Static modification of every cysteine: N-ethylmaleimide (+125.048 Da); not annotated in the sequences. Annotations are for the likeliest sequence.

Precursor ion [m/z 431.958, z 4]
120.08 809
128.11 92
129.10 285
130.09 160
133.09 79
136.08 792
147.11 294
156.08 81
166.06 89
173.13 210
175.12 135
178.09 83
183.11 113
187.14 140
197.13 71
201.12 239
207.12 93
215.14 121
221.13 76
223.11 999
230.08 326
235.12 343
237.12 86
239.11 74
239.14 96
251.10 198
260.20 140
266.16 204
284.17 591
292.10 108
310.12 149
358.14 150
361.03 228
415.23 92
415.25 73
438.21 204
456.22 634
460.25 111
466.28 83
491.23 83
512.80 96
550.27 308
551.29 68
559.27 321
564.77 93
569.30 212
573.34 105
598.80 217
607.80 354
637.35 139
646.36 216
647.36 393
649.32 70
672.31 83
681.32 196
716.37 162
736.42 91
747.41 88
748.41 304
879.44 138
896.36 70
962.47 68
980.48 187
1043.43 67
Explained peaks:
120.08  imm F
129.10  y1-H2O
130.09  y1-NH3
136.08  imm Y
147.11  y1
173.13  a2
183.11  b2-H2O
201.12  b2
207.12  internal-PH-CO
223.11  internal-SY-CO
235.12  internal-PH
239.11  internal-HT
251.10  internal-SY
266.16  y2-H2O
284.17  y2
310.12  internal-GDH
438.21  y4-H2O
456.22  y4
550.27  y9-H2O^2
551.29  y5-H2O
559.27  y9^2
569.30  y5
598.80  y10-H2O^2
607.80  y10^2
649.32  y11-CH4SO^2
672.31  y11-H2O^2
681.32  y11^2
716.37  y6
879.44  y7
962.47  y8-H2O
980.48  y8
Putative peptide: LSYM[Oxidation]PHTYFIGDHK
Estimated probability: 99%
Alternative assignments: none
Modified residues: oxidation on M4
Formula: C80H113N19O22S
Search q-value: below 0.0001
Protein: UDP-N-acetylglucosamine--peptide N-acetylglucosaminyltransferase 110 kDa subunit (sxc, Q7KJA9)
Residues: 724-737
Organism: Drosophila melanogaster

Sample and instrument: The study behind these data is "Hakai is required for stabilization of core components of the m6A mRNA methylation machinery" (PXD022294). Taxon: Drosophila melanogaster. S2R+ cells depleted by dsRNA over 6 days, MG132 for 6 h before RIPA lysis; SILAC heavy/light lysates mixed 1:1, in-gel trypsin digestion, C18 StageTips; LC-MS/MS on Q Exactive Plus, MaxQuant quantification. Recorded for this sample: strain: S2R+; material: cells; genotype: control knockdown (lacZ dsRNA). Protein digestion was performed with trypsin. Recorded with HCD fragmentation (instrument: Q Exactive Plus).